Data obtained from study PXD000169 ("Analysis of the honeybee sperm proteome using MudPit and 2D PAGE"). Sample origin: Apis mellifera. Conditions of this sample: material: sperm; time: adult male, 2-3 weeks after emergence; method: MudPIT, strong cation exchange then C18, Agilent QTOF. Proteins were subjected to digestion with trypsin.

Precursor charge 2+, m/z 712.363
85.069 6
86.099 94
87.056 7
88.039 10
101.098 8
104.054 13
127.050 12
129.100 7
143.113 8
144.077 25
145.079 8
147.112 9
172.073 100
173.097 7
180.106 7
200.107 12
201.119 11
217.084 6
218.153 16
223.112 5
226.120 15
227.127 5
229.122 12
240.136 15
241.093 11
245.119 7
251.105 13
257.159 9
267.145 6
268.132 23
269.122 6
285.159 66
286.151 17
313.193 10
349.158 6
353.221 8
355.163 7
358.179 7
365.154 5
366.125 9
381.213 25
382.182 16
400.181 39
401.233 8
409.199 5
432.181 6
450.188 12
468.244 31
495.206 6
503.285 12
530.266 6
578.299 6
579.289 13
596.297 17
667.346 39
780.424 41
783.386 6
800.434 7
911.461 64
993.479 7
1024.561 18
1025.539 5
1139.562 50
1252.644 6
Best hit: NGIDIMLAQSYAK (confidence 99%)
Modified residues: none
Molecular formula: C62H102N16O20S
Theoretical neutral mass: 1422.7177 Da
Taxon: Apis mellifera
Observed mass: 1422.711 Da
Order not fixed by the main ion series: N1-G2
Labelled peaks: 86.10 = immonium L/I | 87.06 = a1 | 88.04 = immonium D | 104.05 = immonium M | 129.10 = y1-H2O | 144.08 = a2 | 147.11 = y1 | 172.07 = b2 | 200.11 = internal AQ | 201.12 = y2-NH3 | 218.15 = y2 | 223.11 = internal SY-CO | 229.12 = internal ID | 251.11 = internal SY | 257.16 = a3 | 267.15 = b3-H2O | 268.13 = b3-NH3 | 285.16 = b3 | 381.21 = y3 | 382.18 = b4-H2O | 400.18 = b4 | 468.24 = y4 | 578.30 = y5-H2O | 579.29 = y5-NH3 | 596.30 = y5 | 667.35 = y6 | 780.42 = y7 | 911.46 = y8 | 1024.56 = y9 | 1025.54 = b10-H2O | 1139.56 = y10 | 1252.64 = y11